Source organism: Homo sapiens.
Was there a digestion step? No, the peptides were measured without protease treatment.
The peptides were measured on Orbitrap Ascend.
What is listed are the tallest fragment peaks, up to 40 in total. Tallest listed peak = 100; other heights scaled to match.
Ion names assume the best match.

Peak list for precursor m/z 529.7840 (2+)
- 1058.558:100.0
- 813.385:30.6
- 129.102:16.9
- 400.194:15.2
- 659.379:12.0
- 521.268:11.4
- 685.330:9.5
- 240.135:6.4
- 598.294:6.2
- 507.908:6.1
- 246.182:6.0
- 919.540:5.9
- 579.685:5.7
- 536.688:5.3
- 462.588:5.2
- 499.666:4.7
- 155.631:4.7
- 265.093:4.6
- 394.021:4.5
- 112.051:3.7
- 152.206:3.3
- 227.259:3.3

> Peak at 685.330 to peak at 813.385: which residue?
The interval measures 128.055 and matches glutamine (Q), residue mass 128.059.

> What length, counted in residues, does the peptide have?
Number of residues: 9.

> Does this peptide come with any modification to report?
No modification to report.

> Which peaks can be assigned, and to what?
1058.56 -> prec | 813.39 -> b7 | 400.19 -> b3 | 659.38 -> y6 | 521.27 -> prec-NH3^2 | 685.33 -> b6 | 598.29 -> b5 | 246.18 -> y2

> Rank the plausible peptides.
RQDPTSQKV
Estimated probability: 0.99
Alternative assignments: -

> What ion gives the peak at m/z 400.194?
Identity of m/z 400.194: b3 - the first 3 residues (RQD), charge 1+.

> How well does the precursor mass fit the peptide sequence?
The m/z calculates to 529.7831, so the error is +1.7 ppm.

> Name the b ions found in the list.
b3, b5, b6 and b7.